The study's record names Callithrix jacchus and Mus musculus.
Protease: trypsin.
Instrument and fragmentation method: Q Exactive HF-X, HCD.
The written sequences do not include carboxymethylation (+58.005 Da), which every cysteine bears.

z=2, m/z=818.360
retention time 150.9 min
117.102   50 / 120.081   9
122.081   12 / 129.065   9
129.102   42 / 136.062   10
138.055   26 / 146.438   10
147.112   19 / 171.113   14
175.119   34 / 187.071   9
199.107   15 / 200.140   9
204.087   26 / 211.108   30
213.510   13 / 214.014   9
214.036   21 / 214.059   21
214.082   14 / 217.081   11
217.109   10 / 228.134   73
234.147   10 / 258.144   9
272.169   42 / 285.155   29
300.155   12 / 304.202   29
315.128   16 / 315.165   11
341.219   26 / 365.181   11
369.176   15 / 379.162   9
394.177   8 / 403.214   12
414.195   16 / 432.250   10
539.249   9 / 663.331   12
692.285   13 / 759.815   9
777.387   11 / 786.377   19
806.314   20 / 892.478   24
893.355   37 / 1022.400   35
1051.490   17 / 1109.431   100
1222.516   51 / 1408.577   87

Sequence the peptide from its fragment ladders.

Charge 2+ and m/z 818.360 put the neutral mass of the precursor at 1634.705 Da.

y series (read from the C-terminus; start 19.018, water plus a proton):
y1 175.119: +156.101 = R
y2 272.169: +97.050 = P
y3 403.214: +131.045 = M
y ion 692.285: +289.071 = a gap that fits C(+58.01) + Q (order open)
y ion 806.314: +114.029 = N
y ion 893.355: +87.041 = S
y ion 1022.400: +129.045 = E
y ion 1109.431: +87.031 = S
y ion 1222.516: +113.085 = L/I
y ion 1408.577: +186.061 = a gap that fits W, or A + D, or E + G (order open)
Final y -> MH+: 227.14 = a gap that fits A + R, or L/I + N, or Q + V (order open)

b series | from N-terminus | start H+ (1.007):
b2 228.134: +227.127 = a gap that fits A + R, or L/I + N, or Q + V (order open)
b3 285.155: +57.021 = G
b4 414.195: +129.040 = E

Putting the steps together: (227.127 Da)GELSESN(289.071 Da)MPR. This is not a full sequence. L stands for leucine or isoleucine, which have the same mass.

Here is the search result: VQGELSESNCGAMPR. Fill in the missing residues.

The gap of 227.127 is VQ, calculated 227.127.
The gap of 289.071 is C[+58.0055]GA, calculated 289.073.
The peptide's calculated mass is 1634.703 Da.

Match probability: 0.99
Peak assignments: {"int. GA": 129.065, "y1": 175.119, "int. GE": 187.071, "a2": 200.140, "b2-17": 211.108, "int. SE": 217.081, "b2": 228.134, "y2": 272.169, "b3": 285.155, "int. GEL": 300.155, "int. QGE": 315.128, "y3": 403.214, "b4": 414.195, "y6": 692.285, "y14-18(2+)": 759.815, "y7": 806.314, "y8": 893.355, "y9": 1022.400, "y10": 1109.431, "y11": 1222.516, "y13": 1408.577}